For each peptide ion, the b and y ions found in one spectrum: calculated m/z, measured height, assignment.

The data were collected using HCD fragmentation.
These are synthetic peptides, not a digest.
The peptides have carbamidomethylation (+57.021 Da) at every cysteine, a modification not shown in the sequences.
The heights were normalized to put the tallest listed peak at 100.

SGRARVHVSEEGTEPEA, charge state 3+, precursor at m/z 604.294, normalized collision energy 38
145.061 1 b2
219.098 8 y2
264.654 1 b5^2
301.162 3 b3
316.150 76 y3
372.199 1 b4
382.717 5 b7^2
432.252 5 b8^2
445.193 1 y4
475.768 3 b9^2
540.289 20 b10^2
604.810 25 b11^2
627.369 1 b6
633.321 24 b12^2
683.845 25 b13^2
748.366 100 b14^2
796.892 1 b15^2
861.414 2 b16^2
862.422 1 y16^2

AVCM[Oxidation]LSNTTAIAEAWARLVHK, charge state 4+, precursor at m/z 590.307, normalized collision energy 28
147.113 4 y1
171.113 12 b2
284.172 4 y2
331.143 5 b3
431.919 4 y11^3
478.179 3 b4
489.281 10 y13^3
490.793 3 y8^2
555.314 11 y9^2
589.988 18 y16^3
590.833 100 y10^2
647.375 44 y11^2
678.295 2 b6
682.893 61 y12^2
730.038 8 y19^3
733.417 33 y13^2
783.941 8 y14^2
840.963 8 y15^2

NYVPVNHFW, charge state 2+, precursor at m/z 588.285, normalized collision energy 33
205.097 10 y1
278.114 78 b2
352.166 7 y2
377.182 61 b3
400.198 19 y6^2
489.224 19 y3
603.267 17 y4
702.336 6 y5
799.389 100 y6
898.457 24 y7

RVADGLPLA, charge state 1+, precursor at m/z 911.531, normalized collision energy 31
300.192 12 y3
327.214 5 b3
442.241 100 b4
499.262 6 b5
612.346 10 b6
822.483 7 b8

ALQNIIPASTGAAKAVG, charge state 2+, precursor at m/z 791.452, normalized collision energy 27
175.108 1 y2
185.128 5 b2
246.145 1 y3
313.187 10 b3
374.240 4 y4
427.230 21 b4
445.277 3 y5
465.256 2 y11^2
516.314 1 y6
521.798 1 y12^2
540.314 49 b5
573.336 3 y7
653.398 19 b6
674.383 3 y8
699.391 3 y15^2
704.401 2 b15^2
750.451 1 b7
755.933 1 y16^2
761.415 4 y9
821.488 1 b8
832.452 2 y10
908.520 1 b9
929.505 100 y11
1009.568 1 b10
1042.589 39 y12
1155.673 5 y13
1208.663 1 b13
1269.716 9 y14
1397.775 1 y15
1407.795 1 b15

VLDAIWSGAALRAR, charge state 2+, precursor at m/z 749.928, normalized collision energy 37
175.119 39 y1
213.160 30 b2
246.156 7 y2
328.187 72 b3
399.224 55 b4
494.278 9 y9^2
550.820 6 y10^2
586.338 100 y11^2
643.852 9 y12^2
714.437 24 y7
801.469 30 y8
987.548 65 y9

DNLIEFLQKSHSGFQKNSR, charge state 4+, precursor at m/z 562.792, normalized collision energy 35
175.119 26 y1
230.077 100 b2
262.151 6 y2
316.677 1 y5^2
343.161 21 b3
376.194 12 y3
390.212 11 y6^2
418.722 4 y7^2
425.890 2 y11^3
456.245 2 b4
462.238 15 y8^2
468.576 3 y12^3
504.289 15 y4
506.271 14 y13^3
530.768 12 y9^2
551.301 2 b9^2
555.294 38 y14^3
574.284 24 y10^2
598.308 62 y15^3
632.347 9 y5
636.003 44 y16^3
638.331 28 y11^2
673.697 14 y17^3
702.361 23 y12^2
758.903 23 y13^2
779.416 3 y6
832.437 25 y14^2
836.437 6 y7
896.958 19 y15^2
923.469 7 y8
953.500 2 y16^2
1060.528 2 y9
1147.560 4 y10

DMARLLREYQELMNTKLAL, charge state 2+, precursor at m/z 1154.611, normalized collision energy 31
203.139 3 y2
444.318 5 y4
474.213 6 b4
703.348 7 b11^2
856.482 8 b7
882.432 13 b14^2
903.533 7 y8
932.956 8 b15^2
997.003 53 b16^2
1031.578 8 y17^2
1053.545 29 b17^2
1089.064 45 b18^2
1097.098 100 y18^2
1148.588 13 b9

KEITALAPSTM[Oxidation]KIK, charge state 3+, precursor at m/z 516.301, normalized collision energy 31
147.113 7 y1
258.145 2 b2
260.197 2 y2
268.167 2 y4^2
318.691 1 y5^2
328.703 3 b6^2
362.207 1 y6^2
364.221 2 b7^2
371.229 3 b3
388.292 1 y3
410.733 100 y7^2
412.747 1 b8^2
446.252 13 y8^2
472.277 2 b4
502.794 1 y9^2
506.787 1 b10^2
535.327 2 y4
538.313 1 y10^2
543.314 47 b5
588.836 2 y11^2
636.375 7 y5
645.378 2 y12^2
656.398 43 b6
700.895 2 b13^2
709.900 2 y13^2
723.407 13 y6
727.435 22 b7
820.460 45 y7
891.497 6 y8
911.520 1 b9
1004.581 1 y9
1075.618 1 y10
1176.666 1 y11

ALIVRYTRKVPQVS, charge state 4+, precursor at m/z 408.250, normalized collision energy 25
106.050 35 y1
185.128 26 b2
205.118 14 y2
277.195 1 b5^2
298.213 2 b3
400.924 4 b10^3
409.250 10 b7^2
430.230 3 y4
433.275 7 b11^3
444.930 6 y11^3
482.624 100 y12^3
487.301 3 b8^2
508.984 6 b13^3
520.319 48 y13^3
551.348 3 b9^2
600.882 4 b10^2
649.409 1 b11^2
713.438 19 b12^2

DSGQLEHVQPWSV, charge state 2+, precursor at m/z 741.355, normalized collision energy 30
118.086 5 y1
203.066 6 b2
205.118 36 y2
260.088 1 b3
388.146 7 b4
391.198 7 y3
433.704 1 b8^2
488.250 53 y4
491.243 1 y8^2
497.733 11 b9^2
501.230 3 b5
546.259 10 b10^2
616.309 2 y5
630.273 4 b6
639.299 7 b11^2
682.815 10 b12^2
767.332 16 b7
852.436 1 y7
866.400 30 b8
981.479 2 y8
994.459 100 b9
1091.512 3 b10
1094.563 3 y9
1277.591 9 b11